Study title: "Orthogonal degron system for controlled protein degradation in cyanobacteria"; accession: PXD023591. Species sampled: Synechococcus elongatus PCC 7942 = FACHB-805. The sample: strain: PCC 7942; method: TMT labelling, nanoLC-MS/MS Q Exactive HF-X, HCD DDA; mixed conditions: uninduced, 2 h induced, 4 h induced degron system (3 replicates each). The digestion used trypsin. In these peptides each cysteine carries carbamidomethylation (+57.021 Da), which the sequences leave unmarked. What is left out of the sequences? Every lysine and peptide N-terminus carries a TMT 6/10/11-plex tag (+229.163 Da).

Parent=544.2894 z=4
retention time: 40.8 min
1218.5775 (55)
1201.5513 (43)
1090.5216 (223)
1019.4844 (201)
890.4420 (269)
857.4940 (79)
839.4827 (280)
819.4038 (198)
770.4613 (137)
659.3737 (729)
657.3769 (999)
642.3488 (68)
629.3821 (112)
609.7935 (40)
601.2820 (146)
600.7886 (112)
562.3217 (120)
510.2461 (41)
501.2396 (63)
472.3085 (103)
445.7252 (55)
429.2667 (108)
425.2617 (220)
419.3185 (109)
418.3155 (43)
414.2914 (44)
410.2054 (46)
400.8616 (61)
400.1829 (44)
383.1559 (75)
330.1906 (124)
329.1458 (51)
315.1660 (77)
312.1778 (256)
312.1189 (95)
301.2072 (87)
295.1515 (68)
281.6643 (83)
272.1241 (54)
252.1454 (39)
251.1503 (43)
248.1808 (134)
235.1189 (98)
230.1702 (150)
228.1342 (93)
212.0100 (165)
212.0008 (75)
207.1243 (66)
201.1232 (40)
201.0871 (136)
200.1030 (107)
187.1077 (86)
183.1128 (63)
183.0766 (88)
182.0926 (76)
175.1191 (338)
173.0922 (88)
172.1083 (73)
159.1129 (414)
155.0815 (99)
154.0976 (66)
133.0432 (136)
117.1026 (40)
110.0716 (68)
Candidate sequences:
1) AGADIISVQAEACPHLHR | firm
Modifications: only the fixed ones | Molecular formula: C90[13C]4H153N28[15N]O28S | Calculated mass: 2173.1265 Da | Mass error: +0.9 ppm | Explained intensity: 86% | Bonds covered: 15 of 17 | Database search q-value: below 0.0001 | Observed mass: 2173.128 Da | Stretches of unproven order: G2-A3, D4-I5
Fragment assignments:
1218.5775 (55) y10+
1201.5513 (43) y10-NH3+
1090.5216 (223) y9+
1019.4844 (201) y8+
890.4420 (269) y7+
857.4940 (79) b7+
839.4827 (280) b7-H2O+
819.4038 (198) y6+
770.4613 (137) b6+
659.3737 (729) y5+
657.3769 (999) b5+
642.3488 (68) y5-NH3+
629.3821 (112) a5+
609.7935 (40) y10++
601.2820 (146) y10-NH3++
600.7886 (112) y10-H2O++
562.3217 (120) y4+
510.2461 (41) y8++
501.2396 (63) y8-H2O++
472.3085 (103) unknown
445.7252 (55) y7++
429.2667 (108) b3+
425.2617 (220) y3+
419.3185 (109) unknown
418.3155 (43) unknown
414.2914 (44) unknown
410.2054 (46) y6++
400.8616 (61) unknown
400.1829 (44) internal QAEA
383.1559 (75) unknown
330.1906 (124) y5++
329.1458 (51) internal QAE
315.1660 (77) internal SVQ
312.1778 (256) y2+
312.1189 (95) unknown
301.2072 (87) b1+
295.1515 (68) y2-NH3+
281.6643 (83) y4++
272.1241 (54) internal AEA
252.1454 (39) unknown
251.1503 (43) internal HL
248.1808 (134) unknown
235.1189 (98) internal PH
230.1702 (150) cleaved tag
228.1342 (93) internal VQ
212.0100 (165) unknown
212.0008 (75) unknown
207.1243 (66) internal PH-CO
201.1232 (40) internal IS
201.0871 (136) internal AE
200.1030 (107) internal QA
187.1077 (86) internal SV
183.1128 (63) internal IS-H2O
183.0766 (88) internal AE-H2O
182.0926 (76) unknown
175.1191 (338) y1+
173.0922 (88) internal AE-CO
172.1083 (73) internal QA-CO
159.1129 (414) internal SV-CO
155.0815 (99) unknown
154.0976 (66) unknown
133.0432 (136) Imm-C(cam)
117.1026 (40) unknown
110.0716 (68) Imm-H